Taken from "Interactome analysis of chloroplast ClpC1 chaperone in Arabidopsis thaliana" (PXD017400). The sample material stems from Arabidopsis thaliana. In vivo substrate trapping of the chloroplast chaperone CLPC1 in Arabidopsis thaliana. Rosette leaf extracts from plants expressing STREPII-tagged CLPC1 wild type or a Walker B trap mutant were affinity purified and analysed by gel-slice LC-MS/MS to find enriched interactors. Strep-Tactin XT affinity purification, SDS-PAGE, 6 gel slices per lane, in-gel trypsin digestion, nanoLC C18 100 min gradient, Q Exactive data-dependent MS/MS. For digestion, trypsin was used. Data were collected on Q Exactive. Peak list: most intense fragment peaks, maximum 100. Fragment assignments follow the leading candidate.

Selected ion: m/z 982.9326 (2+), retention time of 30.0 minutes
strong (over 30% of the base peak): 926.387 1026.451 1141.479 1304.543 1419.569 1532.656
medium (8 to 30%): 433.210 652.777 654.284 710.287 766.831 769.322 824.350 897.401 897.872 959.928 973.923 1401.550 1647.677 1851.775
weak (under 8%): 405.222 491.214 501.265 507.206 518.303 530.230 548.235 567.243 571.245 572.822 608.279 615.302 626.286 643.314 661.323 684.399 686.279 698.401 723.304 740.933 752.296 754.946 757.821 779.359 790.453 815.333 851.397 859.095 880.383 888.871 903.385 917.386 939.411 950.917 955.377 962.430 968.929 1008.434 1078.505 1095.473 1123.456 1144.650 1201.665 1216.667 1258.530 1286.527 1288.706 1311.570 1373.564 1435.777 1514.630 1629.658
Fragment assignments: y11 1419.57, y10 1304.54, y9 1141.48, y8 1026.45, y12 1532.66, y15++ 926.39, y13 1647.68, y7 897.40, y5 654.28, y6 769.32, y12++ 766.83, y13++ 824.35, b4 433.21, parent-H2O++ 973.92, y14++ 897.87, y11-H2O 1401.55, y11++ 710.29, y10++ 652.78, y15 1851.78, y10-H2O 1286.53, b11 1311.57, b6 661.32, y9-H2O 1123.46, y13-H2O 1629.66, y8-H2O 1008.43, y15-H2O++ 917.39, b8 939.41, y12-H2O 1514.63, y4 567.24, internal FDLD 491.21, y13-H2O++ 815.33, y12-H2O++ 757.82, y14-H2O++ 888.87, y9++ 571.25, y6-NH3 752.30, b6-H2O 643.31, y7-NH3 880.38
Best hit: IGFDLDYDEKDSS[+27.9949]YNR
P(correct): 60%
Alternative assignments: IGFDLDYDEKDS[+27.9949]SYNR (25%)
Measured neutral mass: 1963.851 Da